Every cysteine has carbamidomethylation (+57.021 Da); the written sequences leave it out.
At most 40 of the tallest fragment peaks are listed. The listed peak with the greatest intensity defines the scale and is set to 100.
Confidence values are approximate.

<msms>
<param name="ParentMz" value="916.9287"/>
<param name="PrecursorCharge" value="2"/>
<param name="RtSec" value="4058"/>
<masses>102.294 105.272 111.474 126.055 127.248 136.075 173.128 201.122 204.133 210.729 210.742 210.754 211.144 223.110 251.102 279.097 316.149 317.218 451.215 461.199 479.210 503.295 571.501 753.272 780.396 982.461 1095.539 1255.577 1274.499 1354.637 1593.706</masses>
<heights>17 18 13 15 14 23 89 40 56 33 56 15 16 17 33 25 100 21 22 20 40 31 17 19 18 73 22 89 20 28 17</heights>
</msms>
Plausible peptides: {"SIDYVCISDNYWLGK": "firm"}
Modified residues: only the fixed ones; Formula: C83H121N19O26S; Calculated mass: 1831.8451 Da; Intensity explained: 72%; Bond coverage: 10 of 14; Protein: Cytosolic non-specific dipeptidase-like isoform X1 (LOC116307316, A0A6P8J1E9); Location: 189-203; Observed mass: 1831.843 Da; Order taken from the database: S1-I2, S8-D9, N10-Y11, G14-K15
Marked peaks:
- 204.133: y2
- 317.218: y3
- 503.295: y4
- 780.396: y6
- 982.461: y8
- 1095.539: y9
- 1255.577: y10
- 1354.637: y11
- 201.122: b2
- 316.149: b3
- 479.210: b4
- 461.199: b4-18
- 173.128: a2
- 451.215: a4
- 251.102: int DY-28
- 279.097: int DY
- 136.075: immonium Y

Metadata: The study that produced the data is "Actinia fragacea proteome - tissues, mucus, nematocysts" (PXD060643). Sample origin: Actinia fragacea. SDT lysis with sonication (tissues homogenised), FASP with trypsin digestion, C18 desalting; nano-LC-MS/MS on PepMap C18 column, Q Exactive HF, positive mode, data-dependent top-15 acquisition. Experimental condition: extract: SDT buffer protein extract, trypsin digest. The enzyme used for digestion was trypsin. Fragment spectra were generated by HCD and measured on Q Exactive HF.